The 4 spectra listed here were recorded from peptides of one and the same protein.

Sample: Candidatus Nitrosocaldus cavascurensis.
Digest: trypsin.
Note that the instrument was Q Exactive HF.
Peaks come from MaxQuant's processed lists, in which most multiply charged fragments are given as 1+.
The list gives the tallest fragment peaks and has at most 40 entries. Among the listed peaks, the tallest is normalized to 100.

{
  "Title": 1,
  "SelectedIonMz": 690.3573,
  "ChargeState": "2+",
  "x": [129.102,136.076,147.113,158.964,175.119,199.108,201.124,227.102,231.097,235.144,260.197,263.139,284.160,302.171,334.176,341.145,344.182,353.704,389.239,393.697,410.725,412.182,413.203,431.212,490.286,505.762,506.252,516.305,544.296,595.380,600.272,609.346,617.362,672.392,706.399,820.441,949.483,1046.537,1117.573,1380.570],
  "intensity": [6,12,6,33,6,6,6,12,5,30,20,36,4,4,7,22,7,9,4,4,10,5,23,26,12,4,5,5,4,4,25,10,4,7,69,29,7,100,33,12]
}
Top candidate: VYAPENPPTHVR (confident)
Marked peaks: 175.12 [y1+ +R] | 609.35 [y5+] | 706.40 [y6+ +P] | 353.70 [y6++] | 820.44 [y7+ +N] | 410.73 [y7++] | 949.48 [y8+ +E] | 1046.54 [y9+ +P] | 1117.57 [y10+ +A] | 263.14 [b2+ +VY] | 334.18 [b3+ +A] | 235.14 [a2+] | 199.11 [int. PT] | 227.10 [int. PE] | 341.15 [int. PEN] | 412.18 [int. APEN] | 136.08 [immonium Y]

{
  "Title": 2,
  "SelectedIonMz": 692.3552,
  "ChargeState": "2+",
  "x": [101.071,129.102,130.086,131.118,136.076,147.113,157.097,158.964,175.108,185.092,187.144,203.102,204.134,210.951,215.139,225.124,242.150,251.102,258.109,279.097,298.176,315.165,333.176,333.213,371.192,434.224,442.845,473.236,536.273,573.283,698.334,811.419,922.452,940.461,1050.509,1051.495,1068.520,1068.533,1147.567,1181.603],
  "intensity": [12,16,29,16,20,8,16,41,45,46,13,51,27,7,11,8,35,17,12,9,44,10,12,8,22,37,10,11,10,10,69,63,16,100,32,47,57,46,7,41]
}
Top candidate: TTLQELYTTEGK (confident)
Marked peaks: 147.11 [y1+ +K] | 204.13 [y2+ +G] | 333.18 [y3+ +E] | 434.22 [y4+ +T] | 698.33 [y6+ +YT] | 811.42 [y7+ +L] | 940.46 [y8+ +E] | 1068.52 [y9+ +Q] | 1181.60 [y10+ +L] | 203.10 [b2+ +TT] | 573.28 [b5+ +LQE] | 129.10 [y1-H2O+] | 130.09 [y1-NH3+] | 315.17 [y3-H2O+] | 922.45 [y8-H2O+] | 1050.51 [y9-H2O+] | 1051.50 [y9-NH3+] | 185.09 [b2-H2O+] | 298.18 [b3-H2O+] | 175.11 [a2+] | 187.14 [int. TL-CO] | 215.14 [int. TL] | 242.15 [int. LQ] | 258.11 [int. QE] | 371.19 [int. LQE] | 101.07 [immonium Q] | 136.08 [immonium Y]

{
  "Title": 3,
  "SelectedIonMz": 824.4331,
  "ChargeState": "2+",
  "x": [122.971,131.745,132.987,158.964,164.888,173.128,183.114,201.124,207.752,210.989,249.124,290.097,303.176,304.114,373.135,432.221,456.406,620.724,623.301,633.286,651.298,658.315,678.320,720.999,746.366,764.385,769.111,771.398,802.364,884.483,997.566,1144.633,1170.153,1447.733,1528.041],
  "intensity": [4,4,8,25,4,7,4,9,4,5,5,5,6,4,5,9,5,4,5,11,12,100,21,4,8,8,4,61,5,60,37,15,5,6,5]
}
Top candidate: ISSDTFLLLPEEAGR (confident)
Marked peaks: 303.18 [y3+ +AGR] | 432.22 [y4+ +E] | 658.32 [y6+ +PE] | 771.40 [y7+ +L] | 884.48 [y8+ +L] | 997.57 [y9+ +L] | 1144.63 [y10+ +F] | 1447.73 [y13+ +SDT] | 201.12 [b2+ +IS] | 651.30 [b6+] | 764.39 [b7+ +L] | 183.11 [b2-H2O+] | 633.29 [b6-H2O+] | 746.37 [b7-H2O+] | 173.13 [a2+] | 623.30 [a6+] | 249.12 [int. TF] | 290.10 [int. SSD] | 304.11 [int. SDT]

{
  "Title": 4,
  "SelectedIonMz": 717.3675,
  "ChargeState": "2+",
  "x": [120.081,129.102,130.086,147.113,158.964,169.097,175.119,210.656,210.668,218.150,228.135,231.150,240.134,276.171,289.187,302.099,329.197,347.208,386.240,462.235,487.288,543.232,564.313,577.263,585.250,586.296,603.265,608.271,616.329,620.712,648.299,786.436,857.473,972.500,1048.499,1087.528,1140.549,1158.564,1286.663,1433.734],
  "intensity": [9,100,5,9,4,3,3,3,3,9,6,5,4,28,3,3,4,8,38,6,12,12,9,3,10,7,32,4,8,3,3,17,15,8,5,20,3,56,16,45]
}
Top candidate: FKADDAGLETPAAK (confident)
Marked peaks: 147.11 [y1+ +K] | 218.15 [y2+ +A] | 289.19 [y3+ +A] | 386.24 [y4+ +P] | 487.29 [y5+ +T] | 616.33 [y6+ +E] | 786.44 [y8+ +GL] | 857.47 [y9+ +A] | 972.50 [y10+ +D] | 1087.53 [y11+ +D] | 1158.56 [y12+ +A] | 1286.66 [y13+ +K] | 276.17 [b2+ +FK] | 347.21 [b3+ +A] | 462.24 [b4+ +D] | 577.26 [b5+ +D] | 648.30 [b6+ +A] | 1048.50 [b10+] | 129.10 [y1-H2O+] | 130.09 [y1-NH3+] | 1140.55 [y12-H2O+] | 329.20 [b3-H2O+] | 1433.73 [precursor+] | 169.10 [int. PA] | 240.13 [int. PAA] | 302.10 [int. ADD] | 120.08 [immonium F]

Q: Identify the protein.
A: ATP-binding protein (NCAV_1017, A0A2K5ARH3).

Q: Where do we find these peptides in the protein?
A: TTLQELYTTEGK (528-539), VYAPENPPTHVR (775-786), ISSDTFLLLPEEAGR (787-801), FKADDAGLETPAAK (927-940).

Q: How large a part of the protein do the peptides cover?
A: The peptides include 53 of the 996 residues of the protein (5%).